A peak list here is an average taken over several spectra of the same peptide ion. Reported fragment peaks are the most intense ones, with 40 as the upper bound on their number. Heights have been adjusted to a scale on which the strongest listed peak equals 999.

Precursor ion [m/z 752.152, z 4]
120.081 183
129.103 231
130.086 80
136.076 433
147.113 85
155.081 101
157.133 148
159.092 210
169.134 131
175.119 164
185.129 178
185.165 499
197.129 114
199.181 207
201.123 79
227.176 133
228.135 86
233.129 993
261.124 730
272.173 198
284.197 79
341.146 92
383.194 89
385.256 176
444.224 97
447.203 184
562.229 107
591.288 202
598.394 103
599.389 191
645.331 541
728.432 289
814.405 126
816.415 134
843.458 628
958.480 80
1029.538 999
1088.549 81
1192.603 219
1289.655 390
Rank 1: GRDVYPQAAPVADDVLVTFQHQPIGLAK - fairly confident
Modified residues: none
Elemental formula: C136H213N37O40
Matched intensity: 17%
Residues whose order the peaks leave open: G1-Y5, P6-Q7, P10-Q22, P23-A27
Identified fragments:
ion	m/z
imm(Y)	136.076
y1-H2O	129.103
b5	591.288
imm(F)	120.081
b7	816.415
y6	598.394
b8++	444.224
y1	147.113
y1-NH3	130.086
b9	958.480
y2-NH3	201.123

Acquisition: Biological source: Escherichia coli. How were the ions fragmented? By HCD.